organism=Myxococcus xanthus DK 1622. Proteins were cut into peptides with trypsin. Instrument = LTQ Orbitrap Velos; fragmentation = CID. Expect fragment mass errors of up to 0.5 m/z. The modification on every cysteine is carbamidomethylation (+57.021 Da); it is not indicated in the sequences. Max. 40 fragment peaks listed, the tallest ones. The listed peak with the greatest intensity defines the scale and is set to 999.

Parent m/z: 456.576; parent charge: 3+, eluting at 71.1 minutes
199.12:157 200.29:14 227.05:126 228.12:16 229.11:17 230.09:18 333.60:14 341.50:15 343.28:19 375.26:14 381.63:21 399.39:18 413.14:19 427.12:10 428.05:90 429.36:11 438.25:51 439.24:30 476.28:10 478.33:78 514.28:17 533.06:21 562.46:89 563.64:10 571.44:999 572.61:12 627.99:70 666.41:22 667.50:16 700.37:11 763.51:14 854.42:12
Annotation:
666.41 → y(6)+
428.05 → y(8)++
478.33 → y(9)++
627.99 → y(11)++
227.05 → b(2)+
562.46 → y(10)-H2O++
199.12 → a(2)+
571.44 → y(10)++ or b(5)+
Proposed peptide: ILWTGMPHGLDK
Chance of being right: 0.99
Other contenders: n/a
Monoisotopic mass: 1366.7067 Da | Bond coverage: 5 of 11 | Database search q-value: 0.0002 | Protein match: Lipoprotein (MXAN_2710, Q1D8U6) | Protein positions: 390-401 | Order not fixed by the main ion series: G5-M6, P7-K12